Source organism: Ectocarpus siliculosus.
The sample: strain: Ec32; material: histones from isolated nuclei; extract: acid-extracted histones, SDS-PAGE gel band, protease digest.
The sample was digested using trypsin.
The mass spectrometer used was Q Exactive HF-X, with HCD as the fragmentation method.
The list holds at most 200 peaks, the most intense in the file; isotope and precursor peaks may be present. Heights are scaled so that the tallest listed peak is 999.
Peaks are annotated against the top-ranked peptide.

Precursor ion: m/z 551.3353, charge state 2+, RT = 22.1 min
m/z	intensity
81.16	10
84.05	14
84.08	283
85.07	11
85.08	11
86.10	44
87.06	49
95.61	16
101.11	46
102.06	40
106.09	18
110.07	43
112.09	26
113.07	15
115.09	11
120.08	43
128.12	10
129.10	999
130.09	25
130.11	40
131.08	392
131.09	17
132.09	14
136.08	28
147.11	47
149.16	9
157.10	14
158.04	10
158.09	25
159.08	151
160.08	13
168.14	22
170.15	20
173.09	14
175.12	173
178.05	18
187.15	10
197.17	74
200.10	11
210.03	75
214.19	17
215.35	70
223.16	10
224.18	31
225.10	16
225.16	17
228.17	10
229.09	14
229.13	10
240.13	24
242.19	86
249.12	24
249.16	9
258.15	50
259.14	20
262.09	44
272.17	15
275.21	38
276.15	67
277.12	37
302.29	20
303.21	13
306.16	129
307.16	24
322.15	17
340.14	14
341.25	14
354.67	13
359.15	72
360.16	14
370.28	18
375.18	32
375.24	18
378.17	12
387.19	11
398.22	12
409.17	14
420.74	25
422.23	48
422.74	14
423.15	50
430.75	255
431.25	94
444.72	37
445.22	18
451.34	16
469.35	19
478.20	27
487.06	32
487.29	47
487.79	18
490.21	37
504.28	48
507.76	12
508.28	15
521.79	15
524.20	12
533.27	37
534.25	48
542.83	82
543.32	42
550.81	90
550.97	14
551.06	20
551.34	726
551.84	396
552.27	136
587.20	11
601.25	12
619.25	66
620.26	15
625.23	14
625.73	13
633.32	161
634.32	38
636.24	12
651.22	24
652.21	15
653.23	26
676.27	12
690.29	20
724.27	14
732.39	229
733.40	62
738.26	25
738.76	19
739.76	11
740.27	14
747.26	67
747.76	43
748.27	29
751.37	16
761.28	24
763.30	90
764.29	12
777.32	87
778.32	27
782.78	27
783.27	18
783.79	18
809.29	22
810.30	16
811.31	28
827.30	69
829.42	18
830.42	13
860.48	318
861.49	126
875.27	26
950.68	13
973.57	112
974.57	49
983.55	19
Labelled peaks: 175.12 is y1+ +R, 375.24 is y3+ +VT, 504.28 is y4+ +E, 633.32 is y5+ +E, 732.39 is y6+ +V, 860.48 is y7+ +K, 430.75 is y7++, 973.57 is y8+ +I, 487.29 is y8++, 242.19 is b2+ +KI, 370.28 is b3+ +K, 469.35 is b4+ +V, 158.09 is y1-NH3+, 259.14 is y2-NH3+, 422.23 is y7-NH3++, 224.18 is b2-H2O+, 225.16 is b2-NH3+, 451.34 is b4-H2O+, 101.11 is a1+, 214.19 is a2+, 542.83 is p-NH3++, 341.25 is internal IKV, 84.05 is Imm-E-H2O, 84.08 is Imm-K-NH3, 86.10 is Imm-L/I, 102.06 is Imm-E, 112.09 is Imm-R-NH3, 85.08 is Imm-K-NH3 13C, 422.74 is y7-NH3++ 13C, 431.25 is y7++ 13C, 487.79 is y8++ 13C, 634.32 is y5+ 13C, 733.40 is y6+ 13C, 861.49 is y7+ 13C, 974.57 is y8+ 13C
Peptide candidates:
1. KIKVEEVTR | 99%
PTMs: none | Molecular formula: C48H88N14O15 | Monoisotopic mass: 1100.6554 Da | Precursor error: +0.6 ppm | Matched intensity: 31% | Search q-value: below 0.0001 | Precursor neutral mass: 1100.656 Da | Order taken from the database: V7-T8